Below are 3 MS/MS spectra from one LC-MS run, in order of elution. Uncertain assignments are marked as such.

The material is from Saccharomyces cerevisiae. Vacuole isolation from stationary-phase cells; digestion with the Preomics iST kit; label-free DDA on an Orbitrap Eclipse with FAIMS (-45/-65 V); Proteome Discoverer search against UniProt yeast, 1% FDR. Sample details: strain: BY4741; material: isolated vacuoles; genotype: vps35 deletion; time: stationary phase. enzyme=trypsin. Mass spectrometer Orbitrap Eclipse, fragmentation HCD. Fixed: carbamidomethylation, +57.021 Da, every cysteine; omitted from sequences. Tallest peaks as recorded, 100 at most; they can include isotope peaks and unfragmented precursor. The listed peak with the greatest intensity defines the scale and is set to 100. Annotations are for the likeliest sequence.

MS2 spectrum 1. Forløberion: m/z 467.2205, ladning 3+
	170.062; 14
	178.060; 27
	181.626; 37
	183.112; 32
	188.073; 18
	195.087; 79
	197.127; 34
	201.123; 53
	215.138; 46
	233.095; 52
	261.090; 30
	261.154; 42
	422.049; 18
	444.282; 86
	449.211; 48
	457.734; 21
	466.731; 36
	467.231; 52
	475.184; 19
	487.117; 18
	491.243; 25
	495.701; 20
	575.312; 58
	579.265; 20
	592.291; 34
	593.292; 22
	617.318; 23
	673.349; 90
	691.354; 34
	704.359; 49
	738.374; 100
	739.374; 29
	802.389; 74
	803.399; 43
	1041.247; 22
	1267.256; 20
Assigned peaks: no ion series assigned
Proposed peptides: not identified

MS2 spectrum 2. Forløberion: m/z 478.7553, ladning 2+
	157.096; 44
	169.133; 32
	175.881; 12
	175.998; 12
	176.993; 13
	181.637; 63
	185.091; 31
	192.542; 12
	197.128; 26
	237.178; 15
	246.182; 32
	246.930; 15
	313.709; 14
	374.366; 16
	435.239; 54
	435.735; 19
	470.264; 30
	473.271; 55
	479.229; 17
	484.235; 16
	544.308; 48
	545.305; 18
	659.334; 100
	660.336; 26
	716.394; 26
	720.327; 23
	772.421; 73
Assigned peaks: no ion series assigned
Proposed peptides: not identified

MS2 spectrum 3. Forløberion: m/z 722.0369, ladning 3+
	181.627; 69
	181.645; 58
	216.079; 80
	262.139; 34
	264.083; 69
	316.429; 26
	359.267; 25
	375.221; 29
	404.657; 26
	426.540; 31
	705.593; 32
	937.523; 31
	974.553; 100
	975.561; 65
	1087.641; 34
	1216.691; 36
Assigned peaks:
262.14: y2 +DK
375.22: y3 +I
974.55: y8
1087.64: y9 +L
264.08: a2
975.56: y8 M+1
Proposed peptides: {"CMYLMHLQLPLELFIDK": "probable, 90%"}
Elemental formula: C100H158N22O25S3; Calculated monoisotopic mass: 2163.0931 Da